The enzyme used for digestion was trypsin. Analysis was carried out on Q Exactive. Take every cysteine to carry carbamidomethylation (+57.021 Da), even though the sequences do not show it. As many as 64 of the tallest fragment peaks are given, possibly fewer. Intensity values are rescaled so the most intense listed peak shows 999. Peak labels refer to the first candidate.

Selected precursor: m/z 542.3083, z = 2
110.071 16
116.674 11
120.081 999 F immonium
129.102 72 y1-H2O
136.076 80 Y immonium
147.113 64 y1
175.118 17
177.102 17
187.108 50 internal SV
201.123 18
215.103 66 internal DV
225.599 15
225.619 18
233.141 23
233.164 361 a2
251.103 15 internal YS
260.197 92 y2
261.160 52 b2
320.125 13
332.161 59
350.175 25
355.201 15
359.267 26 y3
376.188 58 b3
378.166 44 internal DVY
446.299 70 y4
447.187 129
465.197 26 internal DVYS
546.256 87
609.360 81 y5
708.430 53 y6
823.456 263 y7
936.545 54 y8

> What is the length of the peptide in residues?
The peptide has 9 residues.

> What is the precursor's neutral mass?
Multiplying (m/z − 1.00728) by 2 gives a neutral mass of 1082.602 Da.

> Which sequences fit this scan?
FLDVYSVLK
Probability correct: 99%

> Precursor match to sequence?
The error is +0.8 ppm, given a calculated m/z of 542.3079.

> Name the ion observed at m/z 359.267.
For m/z 359.267, the assignment is y3: the last 3 residues (VLK), charge 1+.

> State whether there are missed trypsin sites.
No missed sites.